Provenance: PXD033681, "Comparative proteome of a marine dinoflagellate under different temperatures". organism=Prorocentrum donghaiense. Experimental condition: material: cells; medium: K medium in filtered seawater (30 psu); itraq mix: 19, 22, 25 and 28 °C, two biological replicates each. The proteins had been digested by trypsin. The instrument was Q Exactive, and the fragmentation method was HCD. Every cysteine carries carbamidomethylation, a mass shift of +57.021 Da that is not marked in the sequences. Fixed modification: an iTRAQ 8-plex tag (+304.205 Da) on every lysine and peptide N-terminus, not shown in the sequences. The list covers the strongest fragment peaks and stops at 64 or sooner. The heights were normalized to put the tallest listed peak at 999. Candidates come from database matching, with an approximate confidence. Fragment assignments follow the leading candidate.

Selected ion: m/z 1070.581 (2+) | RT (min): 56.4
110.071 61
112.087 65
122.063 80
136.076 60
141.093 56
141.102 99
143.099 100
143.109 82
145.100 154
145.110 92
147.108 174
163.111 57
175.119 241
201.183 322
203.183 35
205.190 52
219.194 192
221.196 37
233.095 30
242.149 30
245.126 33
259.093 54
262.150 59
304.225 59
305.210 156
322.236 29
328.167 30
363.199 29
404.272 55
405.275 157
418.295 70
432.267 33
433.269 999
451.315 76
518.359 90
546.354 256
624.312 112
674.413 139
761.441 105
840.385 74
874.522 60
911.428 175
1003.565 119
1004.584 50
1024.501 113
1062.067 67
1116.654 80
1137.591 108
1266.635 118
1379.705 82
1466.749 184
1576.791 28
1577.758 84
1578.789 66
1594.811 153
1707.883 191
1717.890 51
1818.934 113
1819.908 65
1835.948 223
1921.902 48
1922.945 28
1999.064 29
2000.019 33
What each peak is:
y1 +R 175.119
y2 +S 262.150
y3 +T 363.199
y5 +NF 624.312
y7 +SE 840.385
y8 +A 911.428
y9 +I 1024.501
y10 +L 1137.591
y11 +E 1266.635
y12 +I 1379.705
y13 +S 1466.749
y14 +Q 1594.811
y15 +I 1707.883
b1 +Q 433.269
b2 +I 546.354
b3 +Q 674.413
b4 +S 761.441
b5 +I 874.522
b6 +E 1003.565
b7 +L 1116.654
y2-NH3 245.126
y14-H2O 1576.791
y14-NH3 1577.758
a1 405.275
a2 518.359
prec-NH3^2 1062.067
int(IQ) 242.149
imm R-NH3 112.087
intact tag 305.210
Shortlist:
1) QIQSIELIASENFTSR: 75%
Observed mass: 2139.147 Da